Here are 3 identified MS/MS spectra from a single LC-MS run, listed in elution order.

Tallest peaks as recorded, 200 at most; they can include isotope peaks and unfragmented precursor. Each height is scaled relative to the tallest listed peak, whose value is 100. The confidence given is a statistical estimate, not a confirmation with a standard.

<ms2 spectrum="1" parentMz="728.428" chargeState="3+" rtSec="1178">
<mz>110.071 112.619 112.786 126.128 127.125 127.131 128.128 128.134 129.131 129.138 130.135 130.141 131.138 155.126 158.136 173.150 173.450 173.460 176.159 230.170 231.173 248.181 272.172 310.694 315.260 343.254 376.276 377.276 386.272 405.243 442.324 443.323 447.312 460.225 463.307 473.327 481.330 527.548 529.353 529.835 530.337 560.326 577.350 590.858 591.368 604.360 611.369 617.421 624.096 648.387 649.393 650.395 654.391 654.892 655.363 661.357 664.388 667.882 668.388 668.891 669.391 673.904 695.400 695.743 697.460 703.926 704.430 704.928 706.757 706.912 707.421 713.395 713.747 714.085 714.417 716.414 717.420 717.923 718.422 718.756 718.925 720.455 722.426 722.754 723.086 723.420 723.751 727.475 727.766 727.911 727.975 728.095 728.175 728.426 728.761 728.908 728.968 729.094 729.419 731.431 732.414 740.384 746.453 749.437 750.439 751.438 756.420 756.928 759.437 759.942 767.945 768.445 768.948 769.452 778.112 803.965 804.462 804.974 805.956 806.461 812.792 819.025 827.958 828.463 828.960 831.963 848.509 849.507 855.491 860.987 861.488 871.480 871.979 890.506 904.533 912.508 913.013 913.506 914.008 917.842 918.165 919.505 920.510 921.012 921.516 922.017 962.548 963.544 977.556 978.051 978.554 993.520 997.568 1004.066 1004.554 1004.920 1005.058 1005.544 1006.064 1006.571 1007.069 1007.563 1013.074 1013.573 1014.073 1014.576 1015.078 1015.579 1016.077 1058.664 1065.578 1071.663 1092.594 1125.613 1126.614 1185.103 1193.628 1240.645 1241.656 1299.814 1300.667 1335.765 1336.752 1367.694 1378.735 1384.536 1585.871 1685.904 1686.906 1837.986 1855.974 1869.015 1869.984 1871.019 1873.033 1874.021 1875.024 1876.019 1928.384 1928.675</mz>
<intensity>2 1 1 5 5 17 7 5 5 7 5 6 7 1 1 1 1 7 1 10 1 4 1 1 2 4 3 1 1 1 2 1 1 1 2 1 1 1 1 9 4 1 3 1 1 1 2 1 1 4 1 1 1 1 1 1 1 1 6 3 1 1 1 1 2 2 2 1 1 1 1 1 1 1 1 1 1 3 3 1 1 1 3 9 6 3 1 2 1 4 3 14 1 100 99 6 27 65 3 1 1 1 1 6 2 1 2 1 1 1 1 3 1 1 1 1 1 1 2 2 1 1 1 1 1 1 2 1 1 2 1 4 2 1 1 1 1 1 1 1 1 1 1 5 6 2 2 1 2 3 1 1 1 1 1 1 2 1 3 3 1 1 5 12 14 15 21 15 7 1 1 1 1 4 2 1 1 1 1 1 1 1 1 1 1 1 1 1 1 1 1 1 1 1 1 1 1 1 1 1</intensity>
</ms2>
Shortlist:
- (tmt)-IVSGK(tmt)DYNVTANSK(tmt) (99%)
Calculated monoisotopic mass: 2182.2566 Da
Cleavages seen: 12 of 13
Organism: Homo sapiens
What each peak is: 126.128 = reporter ion, 127.125 = reporter ion, 127.131 = reporter ion, 128.128 = reporter ion, 128.134 = reporter ion, 129.131 = reporter ion, 129.138 = reporter ion, 130.135 = reporter ion, 130.141 = reporter ion, 131.138 = reporter ion, 230.170 = whole tag, 231.173 = whole tag 13C, 315.260 = a1, 343.254 = b1, 376.276 = y1, 377.276 = y1 13C, 442.324 = b2, 443.323 = b2 13C, 463.307 = y2, 529.353 = b3, 529.835 = b6 2+, 530.337 = b6 2+ 13C, 560.326 = y3-NH3, 577.350 = y3, 611.369 = b7 2+, 648.387 = y4, 649.393 = y4 13C, 650.395 = y4 13C2, 668.388 = b8 2+, 668.891 = b8 2+ 13C, 669.391 = b8 2+ 13C2, 717.923 = b9 2+, 718.422 = b9 2+ 13C, 718.925 = b9 2+ 13C2, 722.426 = p-H2O 3+, 722.754 = p-NH3 3+, 723.086 = p-NH3 3+ 13C, 723.420 = p-NH3 3+ 13C2, 723.751 = p-NH3 3+ 13C3, 728.426 = p 3+, 728.761 = p 3+ 13C, 729.094 = p 3+ 13C2, 731.431 = y5-H2O, 732.414 = y5-NH3, 749.437 = y5, 750.439 = y5 13C, 751.438 = y5 13C2, 759.437 = b10-H2O 2+, 759.942 = b10-H2O 2+ 13C, 768.445 = b10 2+, 768.948 = b10 2+ 13C, 769.452 = b10 2+ 13C2, 803.965 = b11 2+, 804.462 = b11 2+ 13C, 827.958 = y11 2+, 828.463 = y11 2+ 13C, 828.960 = y11 2+ 13C2, 848.509 = y6, 849.507 = y6 13C, 860.987 = b12 2+, 861.488 = b12 2+ 13C, 871.480 = y12 2+, 871.979 = y12 2+ 13C, 912.508 = y13-NH3 2+, 913.013 = y13-NH3 2+ 13C, 921.012 = y13 2+, 921.516 = y13 2+ 13C, 922.017 = y13 2+ 13C2, 962.548 = y7, 963.544 = y7 13C, 1058.664 = b6, 1125.613 = y8, 1126.614 = y8 13C, 1240.645 = y9, 1241.656 = y9 13C, 1335.765 = b8

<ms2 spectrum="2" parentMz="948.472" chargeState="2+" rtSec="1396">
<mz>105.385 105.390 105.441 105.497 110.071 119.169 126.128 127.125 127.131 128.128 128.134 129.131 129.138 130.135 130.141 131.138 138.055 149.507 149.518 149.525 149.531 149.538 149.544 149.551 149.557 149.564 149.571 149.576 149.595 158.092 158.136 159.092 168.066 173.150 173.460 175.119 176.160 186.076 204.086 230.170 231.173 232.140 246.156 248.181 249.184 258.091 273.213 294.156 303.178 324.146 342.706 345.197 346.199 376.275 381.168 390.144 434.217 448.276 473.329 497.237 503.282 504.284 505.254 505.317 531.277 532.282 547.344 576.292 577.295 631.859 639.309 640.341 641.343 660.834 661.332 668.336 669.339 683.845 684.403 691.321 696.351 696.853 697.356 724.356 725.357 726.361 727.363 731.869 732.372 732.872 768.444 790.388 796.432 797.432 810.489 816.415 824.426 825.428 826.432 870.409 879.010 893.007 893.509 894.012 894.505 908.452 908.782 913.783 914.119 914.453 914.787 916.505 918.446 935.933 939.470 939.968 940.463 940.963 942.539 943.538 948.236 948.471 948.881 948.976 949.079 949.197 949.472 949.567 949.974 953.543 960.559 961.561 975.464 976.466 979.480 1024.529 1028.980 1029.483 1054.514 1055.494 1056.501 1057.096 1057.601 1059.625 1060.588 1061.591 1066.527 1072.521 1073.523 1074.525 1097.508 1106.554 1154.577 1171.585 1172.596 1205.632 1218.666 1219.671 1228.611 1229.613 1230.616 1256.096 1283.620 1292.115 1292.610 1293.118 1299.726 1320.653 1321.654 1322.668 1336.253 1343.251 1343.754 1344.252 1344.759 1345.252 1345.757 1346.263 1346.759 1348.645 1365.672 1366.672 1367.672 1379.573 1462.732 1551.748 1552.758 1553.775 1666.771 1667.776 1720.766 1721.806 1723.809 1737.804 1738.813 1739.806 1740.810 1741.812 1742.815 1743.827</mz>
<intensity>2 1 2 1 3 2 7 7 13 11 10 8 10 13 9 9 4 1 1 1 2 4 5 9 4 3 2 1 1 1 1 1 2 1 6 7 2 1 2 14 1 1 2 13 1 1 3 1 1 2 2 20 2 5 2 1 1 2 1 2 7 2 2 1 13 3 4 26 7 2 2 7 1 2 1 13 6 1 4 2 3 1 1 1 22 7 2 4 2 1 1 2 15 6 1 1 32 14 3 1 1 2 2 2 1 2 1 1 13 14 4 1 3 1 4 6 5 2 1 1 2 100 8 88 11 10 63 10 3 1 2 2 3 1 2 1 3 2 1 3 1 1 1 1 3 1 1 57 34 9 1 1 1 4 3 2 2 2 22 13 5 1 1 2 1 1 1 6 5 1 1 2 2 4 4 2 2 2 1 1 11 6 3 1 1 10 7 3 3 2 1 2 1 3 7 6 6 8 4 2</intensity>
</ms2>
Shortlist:
- (tmt)-DWHGVPGQVDAAMAGR (99%)
Calculated monoisotopic mass: 1894.9311 Da
Cleavages seen: 15 of 15
Organism: Homo sapiens
What each peak is: 110.071 = imm. H, 126.128 = reporter ion, 127.125 = reporter ion, 127.131 = reporter ion, 128.128 = reporter ion, 128.134 = reporter ion, 129.131 = reporter ion, 129.138 = reporter ion, 130.135 = reporter ion, 130.141 = reporter ion, 131.138 = reporter ion, 158.092 = y1-NH3, 159.092 = imm. W, 175.119 = y1, 230.170 = whole tag, 231.173 = whole tag 13C, 232.140 = y2, 294.156 = int HGV, 303.178 = y3, 324.146 = int WH, 345.197 = b1, 346.199 = b1 13C, 381.168 = int WHG, 434.217 = y4, 497.237 = int PGQVD, 503.282 = a2, 504.284 = a2 13C, 505.254 = y5, 531.277 = b2, 532.282 = b2 13C, 576.292 = y6, 577.295 = y6 13C, 640.341 = a3, 641.343 = a3 13C, 660.834 = b10 2+, 661.332 = b10 2+ 13C, 668.336 = b3, 669.339 = b3 13C, 691.321 = y7, 696.351 = b11 2+, 696.853 = b11 2+ 13C, 697.356 = b11 2+ 13C2, 725.357 = b4, 726.361 = b4 13C, 727.363 = b4 13C2, 731.869 = b12 2+, 732.372 = b12 2+ 13C, 732.872 = b12 2+ 13C2, 790.388 = y8, 796.432 = a5, 797.432 = a5 13C, 824.426 = b5, 825.428 = b5 13C, 826.432 = b5 13C2, 918.446 = y9, 939.470 = p-H2O 2+, 939.968 = p-NH3 2+, 940.463 = p-NH3 2+ 13C, 940.963 = p-NH3 2+ 13C2, 948.471 = p 2+, 948.976 = p 2+ 13C, 949.472 = p 2+ 13C2, 949.974 = p 2+ 13C3, 975.464 = y10, 976.466 = y10 13C, 1054.514 = y11-H2O, 1055.494 = y11-NH3, 1056.501 = y11-NH3 13C, 1072.521 = y11, 1073.523 = y11 13C, 1074.525 = y11 13C2, 1106.554 = b8, 1171.585 = y12, 1172.596 = y12 13C, 1205.632 = b9, 1228.611 = y13, 1229.613 = y13 13C, 1230.616 = y13 13C2, 1320.653 = b10, 1321.654 = b10 13C, 1322.668 = b10 13C2, 1348.645 = y14-NH3, 1365.672 = y14, 1366.672 = y14 13C, 1367.672 = y14 13C2, 1462.732 = b12, 1551.748 = y15, 1552.758 = y15 13C

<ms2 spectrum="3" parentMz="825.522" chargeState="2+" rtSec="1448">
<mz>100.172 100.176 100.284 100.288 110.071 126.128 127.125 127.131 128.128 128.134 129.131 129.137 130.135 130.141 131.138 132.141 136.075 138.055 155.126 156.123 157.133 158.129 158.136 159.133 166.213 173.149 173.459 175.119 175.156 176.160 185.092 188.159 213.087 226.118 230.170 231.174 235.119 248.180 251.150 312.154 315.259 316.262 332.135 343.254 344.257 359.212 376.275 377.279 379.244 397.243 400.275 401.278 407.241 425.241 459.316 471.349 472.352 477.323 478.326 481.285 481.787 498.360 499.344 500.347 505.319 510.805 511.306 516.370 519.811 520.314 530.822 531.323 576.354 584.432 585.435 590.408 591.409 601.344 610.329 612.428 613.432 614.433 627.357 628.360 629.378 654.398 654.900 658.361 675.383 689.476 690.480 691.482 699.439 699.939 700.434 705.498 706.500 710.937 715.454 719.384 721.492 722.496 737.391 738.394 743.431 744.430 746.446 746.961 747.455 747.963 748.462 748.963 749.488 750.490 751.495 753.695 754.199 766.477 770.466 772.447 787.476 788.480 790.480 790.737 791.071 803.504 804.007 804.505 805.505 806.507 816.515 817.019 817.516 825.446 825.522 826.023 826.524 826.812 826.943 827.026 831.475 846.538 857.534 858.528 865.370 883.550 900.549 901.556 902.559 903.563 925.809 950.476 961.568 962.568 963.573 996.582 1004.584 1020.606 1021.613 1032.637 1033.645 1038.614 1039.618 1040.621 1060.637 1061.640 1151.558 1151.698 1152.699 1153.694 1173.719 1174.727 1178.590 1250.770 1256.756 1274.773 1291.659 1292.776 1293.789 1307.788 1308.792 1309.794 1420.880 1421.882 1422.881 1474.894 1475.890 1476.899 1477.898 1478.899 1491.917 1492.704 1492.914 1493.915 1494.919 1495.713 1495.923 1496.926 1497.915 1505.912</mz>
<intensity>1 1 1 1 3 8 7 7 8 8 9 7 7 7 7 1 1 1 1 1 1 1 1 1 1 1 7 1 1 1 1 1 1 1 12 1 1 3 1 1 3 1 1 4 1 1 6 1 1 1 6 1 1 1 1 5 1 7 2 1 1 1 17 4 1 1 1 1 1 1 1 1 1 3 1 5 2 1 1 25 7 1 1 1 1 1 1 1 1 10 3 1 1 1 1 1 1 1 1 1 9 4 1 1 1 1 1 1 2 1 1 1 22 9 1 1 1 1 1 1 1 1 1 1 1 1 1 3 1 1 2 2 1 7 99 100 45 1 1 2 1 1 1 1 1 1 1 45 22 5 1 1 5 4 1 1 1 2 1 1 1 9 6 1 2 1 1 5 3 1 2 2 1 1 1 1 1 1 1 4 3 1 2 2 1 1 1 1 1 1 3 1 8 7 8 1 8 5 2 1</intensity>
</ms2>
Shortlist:
- (tmt)-LGVLHPDVITK(tmt) (99%)
Calculated monoisotopic mass: 1649.0282 Da
Cleavages seen: 10 of 10
Organism: Homo sapiens
What each peak is: 110.071 = imm. H, 126.128 = reporter ion, 127.125 = reporter ion, 127.131 = reporter ion, 128.128 = reporter ion, 128.134 = reporter ion, 129.131 = reporter ion, 129.137 = reporter ion, 130.135 = reporter ion, 130.141 = reporter ion, 131.138 = reporter ion, 132.141 = reporter ion 13C, 185.092 = int PD-CO, 213.087 = int PD, 230.170 = whole tag, 231.174 = whole tag 13C, 235.119 = int HP, 251.150 = int LH, 312.154 = int PDV, 315.259 = a1, 316.262 = a1 13C, 343.254 = b1, 344.257 = b1 13C, 376.275 = y1, 377.279 = y1 13C, 400.275 = b2, 401.278 = b2 13C, 407.241 = int GVLH, 425.241 = int PDVI, 459.316 = y2-H2O, 471.349 = a3, 472.352 = a3 13C, 477.323 = y2, 478.326 = y2 13C, 481.285 = b7 2+, 481.787 = b7 2+ 13C, 499.344 = b3, 500.347 = b3 13C, 510.805 = y7-H2O 2+, 511.306 = y7-H2O 2+ 13C, 519.811 = y7 2+, 520.314 = y7 2+ 13C, 530.822 = b8 2+, 576.354 = y8 2+, 584.432 = a4, 585.435 = a4 13C, 590.408 = y3, 591.409 = y3 13C, 612.428 = b4, 613.432 = b4 13C, 614.433 = b4 13C2, 654.398 = y10 2+, 654.900 = y10 2+ 13C, 689.476 = y4, 690.480 = y4 13C, 691.482 = y4 13C2, 721.492 = a5, 722.496 = a5 13C, 749.488 = b5, 750.490 = b5 13C, 751.495 = b5 13C2, 787.476 = y5-NH3, 788.480 = y5-NH3 13C, 804.505 = y5, 805.505 = y5 13C, 806.507 = y5 13C2, 816.515 = p-H2O 2+, 817.019 = p-H2O 2+ 13C, 817.516 = p-H2O 2+ 13C2, 825.522 = p 2+, 826.023 = p 2+ 13C, 826.524 = p 2+ 13C2, 827.026 = p 2+ 13C3, 846.538 = b6, 883.550 = y6-H2O, 901.556 = y6, 902.559 = y6 13C, 903.563 = y6 13C2, 961.568 = b7, 962.568 = b7 13C, 963.573 = b7 13C2, 1020.606 = y7-H2O, 1021.613 = y7-H2O 13C, 1032.637 = a8, 1033.645 = a8 13C, 1038.614 = y7, 1039.618 = y7 13C, 1040.621 = y7 13C2, 1060.637 = b8, 1061.640 = b8 13C, 1151.698 = y8, 1152.699 = y8 13C, 1153.694 = y8 13C2, 1173.719 = b9, 1174.727 = b9 13C, 1250.770 = y9, 1256.756 = b10-H2O, 1274.773 = b10, 1307.788 = y10, 1308.792 = y10 13C, 1309.794 = y10 13C2

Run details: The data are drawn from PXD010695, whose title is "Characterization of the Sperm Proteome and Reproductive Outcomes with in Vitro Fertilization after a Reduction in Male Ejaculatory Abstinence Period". The sample was prepared from Homo sapiens. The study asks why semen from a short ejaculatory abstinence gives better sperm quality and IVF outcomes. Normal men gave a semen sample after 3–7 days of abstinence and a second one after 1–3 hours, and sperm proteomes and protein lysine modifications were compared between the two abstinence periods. Conditions of this sample: material: sperm from semen; clinical group: normal. The protease used was trypsin. How were the spectra acquired? On Orbitrap Fusion, using HCD.